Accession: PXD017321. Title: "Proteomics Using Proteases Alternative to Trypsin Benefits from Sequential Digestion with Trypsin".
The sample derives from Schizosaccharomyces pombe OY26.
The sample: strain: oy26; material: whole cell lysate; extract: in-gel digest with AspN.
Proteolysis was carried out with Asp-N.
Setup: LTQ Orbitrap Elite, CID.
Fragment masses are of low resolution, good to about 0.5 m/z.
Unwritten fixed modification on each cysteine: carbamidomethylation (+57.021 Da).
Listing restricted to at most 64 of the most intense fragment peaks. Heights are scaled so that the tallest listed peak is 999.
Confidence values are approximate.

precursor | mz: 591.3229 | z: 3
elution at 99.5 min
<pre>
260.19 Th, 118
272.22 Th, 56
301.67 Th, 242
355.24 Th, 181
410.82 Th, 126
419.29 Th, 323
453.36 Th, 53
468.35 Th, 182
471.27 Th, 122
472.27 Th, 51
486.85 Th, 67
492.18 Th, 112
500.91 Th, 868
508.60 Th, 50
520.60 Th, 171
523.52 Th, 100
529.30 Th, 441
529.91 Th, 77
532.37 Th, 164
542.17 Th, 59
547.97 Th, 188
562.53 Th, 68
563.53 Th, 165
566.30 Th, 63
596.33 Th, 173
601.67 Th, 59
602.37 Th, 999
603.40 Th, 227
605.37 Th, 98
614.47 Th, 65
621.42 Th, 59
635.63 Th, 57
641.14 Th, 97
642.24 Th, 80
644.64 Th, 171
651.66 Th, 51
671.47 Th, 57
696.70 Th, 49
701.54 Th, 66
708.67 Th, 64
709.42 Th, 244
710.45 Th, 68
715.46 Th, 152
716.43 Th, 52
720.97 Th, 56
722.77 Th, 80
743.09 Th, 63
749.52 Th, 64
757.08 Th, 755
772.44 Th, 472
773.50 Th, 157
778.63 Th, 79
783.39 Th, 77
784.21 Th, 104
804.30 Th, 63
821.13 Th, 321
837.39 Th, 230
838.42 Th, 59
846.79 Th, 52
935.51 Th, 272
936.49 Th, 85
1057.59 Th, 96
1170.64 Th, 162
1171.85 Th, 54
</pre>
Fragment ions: y2 260.19, y5 602.37, y5 2+ 301.67, y6 715.46, y7 772.44, y8 935.51, y8 2+ 468.35, y9 2+ 532.37, b2 272.22, b6 596.33, b7 709.42, b7 2+ 355.24, b8 837.39, b8 2+ 419.29, b9 2+ 500.91, b10 1057.59, b10 2+ 529.30, b11 1170.64, b14 2+ 757.08, b15 2+ 821.13, b15 3+ 547.97, y5 isotope 603.40, b7 isotope 710.45, y6 isotope 716.43, y7 isotope 773.50, b8 isotope 838.42, y8 isotope 936.49
Best candidate: DRPGGLLQYGIPNMKL (99%)
Calculated monoisotopic mass: 1770.9451 Da | Precursor error: +1.0 ppm | Bond coverage: 9 of 15 | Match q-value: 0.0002 | Protein: Glutamate synthase [NADH] (glt1, Q9C102) | Species: Schizosaccharomyces pombe | Observed mass: 1770.947 Da | Order not fixed by the main ion series: D1-R2, P3-L6, P12-M14